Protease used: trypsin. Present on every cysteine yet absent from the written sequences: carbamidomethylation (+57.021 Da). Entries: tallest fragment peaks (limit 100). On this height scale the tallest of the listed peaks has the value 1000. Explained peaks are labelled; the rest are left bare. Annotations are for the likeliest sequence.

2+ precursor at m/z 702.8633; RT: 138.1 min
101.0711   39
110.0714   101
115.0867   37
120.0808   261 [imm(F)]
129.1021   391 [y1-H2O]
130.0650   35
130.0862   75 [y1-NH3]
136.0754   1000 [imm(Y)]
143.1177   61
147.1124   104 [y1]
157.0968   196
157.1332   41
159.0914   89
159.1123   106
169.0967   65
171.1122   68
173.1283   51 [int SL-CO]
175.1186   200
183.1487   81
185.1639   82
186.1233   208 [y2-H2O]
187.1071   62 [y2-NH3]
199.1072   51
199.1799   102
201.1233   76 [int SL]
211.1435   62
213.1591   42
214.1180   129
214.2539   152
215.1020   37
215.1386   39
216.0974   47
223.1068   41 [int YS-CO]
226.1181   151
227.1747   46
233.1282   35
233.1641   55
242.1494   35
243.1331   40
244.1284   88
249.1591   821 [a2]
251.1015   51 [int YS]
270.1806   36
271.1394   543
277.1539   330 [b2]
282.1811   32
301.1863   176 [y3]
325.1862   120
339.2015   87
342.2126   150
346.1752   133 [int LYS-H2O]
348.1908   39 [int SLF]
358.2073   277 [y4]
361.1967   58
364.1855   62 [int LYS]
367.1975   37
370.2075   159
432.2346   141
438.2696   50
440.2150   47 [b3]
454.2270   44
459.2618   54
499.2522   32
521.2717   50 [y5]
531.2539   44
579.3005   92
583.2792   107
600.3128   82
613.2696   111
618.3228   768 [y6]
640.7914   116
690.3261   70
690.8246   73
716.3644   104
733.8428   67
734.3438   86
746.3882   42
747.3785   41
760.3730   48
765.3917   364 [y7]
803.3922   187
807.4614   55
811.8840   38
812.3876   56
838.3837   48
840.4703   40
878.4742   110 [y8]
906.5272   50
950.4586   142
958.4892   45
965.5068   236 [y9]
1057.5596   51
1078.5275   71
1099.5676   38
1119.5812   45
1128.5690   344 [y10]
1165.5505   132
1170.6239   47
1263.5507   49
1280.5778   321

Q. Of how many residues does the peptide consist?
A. It has 12 residues.

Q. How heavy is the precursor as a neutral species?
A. The neutral mass is 1403.712 Da, from (m/z − 1.00728) × 2.

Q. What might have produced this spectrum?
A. YLYSLFPYGPGK [high]

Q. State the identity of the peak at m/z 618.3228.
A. The ion observed at m/z 618.3228 is y6. It represents the last 6 residues (PYGPGK), charge 1+.

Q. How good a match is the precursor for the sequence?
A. The calculated value is m/z 702.8635, and the resulting error is -0.3 ppm.

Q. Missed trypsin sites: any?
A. None were missed.